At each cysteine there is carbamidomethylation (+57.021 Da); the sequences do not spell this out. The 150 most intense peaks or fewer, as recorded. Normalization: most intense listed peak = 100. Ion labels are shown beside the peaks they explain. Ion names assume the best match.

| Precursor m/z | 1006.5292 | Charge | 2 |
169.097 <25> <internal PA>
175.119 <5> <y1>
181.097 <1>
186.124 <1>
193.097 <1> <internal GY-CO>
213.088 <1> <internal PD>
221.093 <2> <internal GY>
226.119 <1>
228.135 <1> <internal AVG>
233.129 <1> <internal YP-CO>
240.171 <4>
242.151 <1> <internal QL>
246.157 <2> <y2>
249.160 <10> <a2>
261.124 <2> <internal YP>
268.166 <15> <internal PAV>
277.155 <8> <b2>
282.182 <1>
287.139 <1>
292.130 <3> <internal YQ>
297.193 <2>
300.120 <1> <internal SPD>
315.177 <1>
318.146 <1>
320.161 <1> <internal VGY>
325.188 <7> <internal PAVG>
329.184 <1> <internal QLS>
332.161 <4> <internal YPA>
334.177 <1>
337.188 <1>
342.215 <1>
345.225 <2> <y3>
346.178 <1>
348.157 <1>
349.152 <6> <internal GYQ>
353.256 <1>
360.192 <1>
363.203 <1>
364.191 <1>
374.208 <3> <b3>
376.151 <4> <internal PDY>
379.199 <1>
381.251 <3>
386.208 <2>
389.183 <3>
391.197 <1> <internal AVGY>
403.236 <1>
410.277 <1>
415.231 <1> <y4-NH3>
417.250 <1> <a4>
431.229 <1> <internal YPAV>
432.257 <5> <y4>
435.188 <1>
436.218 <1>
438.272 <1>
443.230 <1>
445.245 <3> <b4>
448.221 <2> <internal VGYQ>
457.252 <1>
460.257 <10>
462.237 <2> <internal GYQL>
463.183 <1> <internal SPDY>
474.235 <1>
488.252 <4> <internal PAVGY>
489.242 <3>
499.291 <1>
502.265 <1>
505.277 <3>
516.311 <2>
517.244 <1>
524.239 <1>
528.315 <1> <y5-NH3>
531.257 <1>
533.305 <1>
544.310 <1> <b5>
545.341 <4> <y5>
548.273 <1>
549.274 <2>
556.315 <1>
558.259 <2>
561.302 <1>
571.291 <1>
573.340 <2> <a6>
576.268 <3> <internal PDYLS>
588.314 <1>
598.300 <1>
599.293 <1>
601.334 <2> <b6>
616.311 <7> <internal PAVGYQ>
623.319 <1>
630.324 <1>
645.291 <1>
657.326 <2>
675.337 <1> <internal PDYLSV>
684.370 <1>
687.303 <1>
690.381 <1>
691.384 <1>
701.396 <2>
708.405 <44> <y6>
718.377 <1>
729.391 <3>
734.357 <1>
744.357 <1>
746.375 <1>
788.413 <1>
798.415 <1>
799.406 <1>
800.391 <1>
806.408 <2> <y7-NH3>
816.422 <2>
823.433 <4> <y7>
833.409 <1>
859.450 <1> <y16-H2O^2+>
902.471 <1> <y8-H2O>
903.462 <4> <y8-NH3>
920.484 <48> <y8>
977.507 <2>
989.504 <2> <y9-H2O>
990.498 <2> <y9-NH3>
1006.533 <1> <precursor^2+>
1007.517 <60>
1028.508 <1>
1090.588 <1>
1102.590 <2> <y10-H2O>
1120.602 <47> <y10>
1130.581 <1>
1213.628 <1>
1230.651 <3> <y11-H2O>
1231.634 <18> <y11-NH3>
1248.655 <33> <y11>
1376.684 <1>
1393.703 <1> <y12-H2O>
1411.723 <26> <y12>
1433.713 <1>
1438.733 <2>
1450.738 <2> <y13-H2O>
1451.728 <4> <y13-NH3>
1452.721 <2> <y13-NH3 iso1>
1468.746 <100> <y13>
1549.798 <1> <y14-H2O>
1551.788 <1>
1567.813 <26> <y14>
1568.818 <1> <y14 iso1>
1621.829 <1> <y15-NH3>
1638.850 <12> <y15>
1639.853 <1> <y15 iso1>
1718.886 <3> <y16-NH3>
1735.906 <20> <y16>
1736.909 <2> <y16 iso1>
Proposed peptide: LYPAVGYQLSPDYLSVAR [99%]
PTMs: none | Formula: C94H142N22O27 | Precursor error: +1.2 ppm | Matched intensity: 78% | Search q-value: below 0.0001 | Measured neutral mass: 2011.044 Da | Order not fixed by the main ion series: L1-Y2, L9-S10

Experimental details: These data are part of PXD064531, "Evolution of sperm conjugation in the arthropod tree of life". Sample details: organism: Cuerna striata; material: spermatostyles (pooled from several males); extract: SDS-PAGE gel slice, in-gel tryptic digest; fraction: gel slice 3. Proteins were subjected to digestion with trypsin. Spectra from Orbitrap Fusion Lumos.